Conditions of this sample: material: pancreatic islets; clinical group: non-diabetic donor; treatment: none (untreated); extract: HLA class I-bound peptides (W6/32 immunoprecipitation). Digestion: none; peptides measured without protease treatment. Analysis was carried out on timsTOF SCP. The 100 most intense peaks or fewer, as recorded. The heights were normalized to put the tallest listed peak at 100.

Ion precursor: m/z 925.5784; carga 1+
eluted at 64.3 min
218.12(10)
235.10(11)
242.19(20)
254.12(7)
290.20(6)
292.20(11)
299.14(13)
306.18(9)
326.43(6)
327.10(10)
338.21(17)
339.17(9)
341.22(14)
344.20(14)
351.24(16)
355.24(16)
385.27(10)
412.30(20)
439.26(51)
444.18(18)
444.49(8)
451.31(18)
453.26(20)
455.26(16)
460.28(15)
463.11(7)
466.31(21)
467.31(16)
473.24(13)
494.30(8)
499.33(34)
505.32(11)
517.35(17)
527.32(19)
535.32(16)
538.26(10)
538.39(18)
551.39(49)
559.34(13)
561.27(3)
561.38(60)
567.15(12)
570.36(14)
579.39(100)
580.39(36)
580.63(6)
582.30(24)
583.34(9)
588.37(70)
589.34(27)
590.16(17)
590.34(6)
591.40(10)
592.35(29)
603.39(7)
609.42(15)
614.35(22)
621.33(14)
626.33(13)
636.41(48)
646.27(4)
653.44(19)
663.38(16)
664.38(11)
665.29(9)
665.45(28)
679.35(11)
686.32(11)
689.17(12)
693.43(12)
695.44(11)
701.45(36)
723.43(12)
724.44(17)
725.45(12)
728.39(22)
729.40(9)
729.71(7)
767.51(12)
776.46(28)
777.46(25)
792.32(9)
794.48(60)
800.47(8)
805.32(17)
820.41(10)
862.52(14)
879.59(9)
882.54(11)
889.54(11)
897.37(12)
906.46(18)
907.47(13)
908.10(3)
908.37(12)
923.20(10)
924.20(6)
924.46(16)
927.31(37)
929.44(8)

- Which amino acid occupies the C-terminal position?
  L/I, that is, leucine or isoleucine.

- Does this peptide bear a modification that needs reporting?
  Yes, specifically cyclisation to pyroglutamate on the N-terminus.

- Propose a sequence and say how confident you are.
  {"[Gln->pyro-Glu]-QLLKIGSAI": 0.99}

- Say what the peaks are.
  338.21 b3
460.28 y5
466.31 b4
551.39 a5
561.38 b5-H2O
570.36 y6-H2O
579.39 b5
580.39 b5+i
588.37 y6
636.41 b6
695.44 a7
701.45 y7
723.43 b7
776.46 b8-H2O
777.46 b8-H2O+i
794.48 b8

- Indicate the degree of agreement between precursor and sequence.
  With a calculated m/z of 925.5717, the error comes to +7.2 ppm.

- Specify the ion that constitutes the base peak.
  m/z 579.39 is labelled b5, which refers to the first 5 residues (QLLKI), charge 1+.